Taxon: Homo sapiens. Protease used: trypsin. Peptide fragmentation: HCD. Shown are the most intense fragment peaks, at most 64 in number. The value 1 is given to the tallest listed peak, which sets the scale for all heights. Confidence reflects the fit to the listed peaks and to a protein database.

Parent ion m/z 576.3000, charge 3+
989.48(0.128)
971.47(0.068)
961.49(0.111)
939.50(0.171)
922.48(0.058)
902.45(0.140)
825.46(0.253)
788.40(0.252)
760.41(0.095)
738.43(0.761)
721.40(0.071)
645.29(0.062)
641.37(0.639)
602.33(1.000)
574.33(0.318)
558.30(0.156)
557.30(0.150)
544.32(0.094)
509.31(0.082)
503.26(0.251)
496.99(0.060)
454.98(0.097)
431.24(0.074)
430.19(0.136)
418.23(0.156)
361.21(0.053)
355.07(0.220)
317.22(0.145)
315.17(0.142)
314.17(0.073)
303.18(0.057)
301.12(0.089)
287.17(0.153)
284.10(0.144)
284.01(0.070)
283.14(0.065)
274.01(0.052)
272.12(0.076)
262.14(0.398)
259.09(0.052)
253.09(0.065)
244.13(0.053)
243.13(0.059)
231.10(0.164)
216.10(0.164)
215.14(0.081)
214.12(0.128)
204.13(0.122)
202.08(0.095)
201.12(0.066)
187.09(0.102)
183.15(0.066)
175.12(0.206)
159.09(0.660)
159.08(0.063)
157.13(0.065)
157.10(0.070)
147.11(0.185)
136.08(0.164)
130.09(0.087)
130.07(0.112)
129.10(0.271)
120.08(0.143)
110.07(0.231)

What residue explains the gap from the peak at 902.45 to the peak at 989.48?
The difference is 87.03, which corresponds to serine (S), residue mass 87.03.

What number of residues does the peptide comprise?
Peptide length = 16 residues.

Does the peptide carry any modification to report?
No reportable modification.

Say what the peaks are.
175.12 y1+, 303.18 y3+, 431.24 y4+, 544.32 y5+, 641.37 y6+, 738.43 y7+, 825.46 y8+, 939.50 y9+, 503.26 b5+, 602.33 b6+, 788.40 b7+, 902.45 b8+, 989.48 b9+, 721.40 y7-NH3+, 361.21 y7-NH3++, 922.48 y9-NH3+, 971.47 b9-H2O+, 574.33 a6+, 760.41 a7+, 961.49 a9+, 159.08 SA internal, 202.08 NS internal, 159.09 Imm-W

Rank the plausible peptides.
RTSSAVWNSPPLQGAR
P(correct): 0.90
Also possible: none close